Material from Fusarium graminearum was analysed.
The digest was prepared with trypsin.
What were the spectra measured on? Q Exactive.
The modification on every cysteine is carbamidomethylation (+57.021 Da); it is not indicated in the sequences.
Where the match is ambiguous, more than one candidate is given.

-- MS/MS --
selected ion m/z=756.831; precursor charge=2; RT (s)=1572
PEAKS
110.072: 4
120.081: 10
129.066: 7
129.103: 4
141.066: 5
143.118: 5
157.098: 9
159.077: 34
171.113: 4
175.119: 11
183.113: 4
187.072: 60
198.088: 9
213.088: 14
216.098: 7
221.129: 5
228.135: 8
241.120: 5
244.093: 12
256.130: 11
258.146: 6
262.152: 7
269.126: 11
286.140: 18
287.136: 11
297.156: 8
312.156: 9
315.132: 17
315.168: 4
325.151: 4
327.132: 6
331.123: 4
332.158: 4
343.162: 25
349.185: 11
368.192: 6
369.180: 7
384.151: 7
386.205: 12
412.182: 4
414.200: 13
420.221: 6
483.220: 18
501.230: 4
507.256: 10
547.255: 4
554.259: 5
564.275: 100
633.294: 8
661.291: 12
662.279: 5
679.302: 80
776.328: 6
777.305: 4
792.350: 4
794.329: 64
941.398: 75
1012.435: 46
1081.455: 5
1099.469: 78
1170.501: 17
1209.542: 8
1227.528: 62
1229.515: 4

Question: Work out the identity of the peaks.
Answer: 175.119 y1+ +R; 262.152 y2+ +S; 349.185 y3+ +S; 420.221 y4+ +A; 507.256 y5+ +S; 564.275 y6+ +G; 679.302 y7+ +N(+0.98); 794.329 y8+ +D; 941.398 y9+ +F; 1012.435 y10+ +A; 1099.469 y11+ +S; 1170.501 y12+ +A; 1227.528 y13+ +G; 187.072 b2+ +DA; 286.140 b3+ +V; 343.162 b4+ +G; 414.200 b5+ +A; 501.230 b6+ +S; 332.158 y3-NH3+; 661.291 y7-H2O+; 662.279 y7-NH3+; 777.305 y8-NH3+; 1081.455 y11-H2O+; 325.151 b4-H2O+; 483.220 b6-H2O+; 554.259 b7-H2O+; 159.077 a2+; 258.146 a3+; 315.168 a4+; 386.205 a5+; 129.066 int. GA; 129.103 int. VG-CO; 143.118 int. AV-CO; 157.098 int. VG; 171.113 int. AV; 198.088 int. GAS-H2O; 216.098 int. GAS; 228.135 int. AVG; 287.136 int. GASA; 120.081 imm(F)

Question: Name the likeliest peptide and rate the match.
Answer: DAVGASAFDN(+0.98)GSASSR
ID confidence: 99%

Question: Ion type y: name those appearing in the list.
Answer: y1, y2, y3, y4, y5, y6, y7, y8, y9, y10, y11, y12 and y13.

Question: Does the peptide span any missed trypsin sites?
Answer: No site was missed.

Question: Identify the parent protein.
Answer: RNA polymerase II subunit A C-terminal domain phosphatase SSU72 (SSU72, Q4IPC8, Gibberella zeae), residues 210 to 225.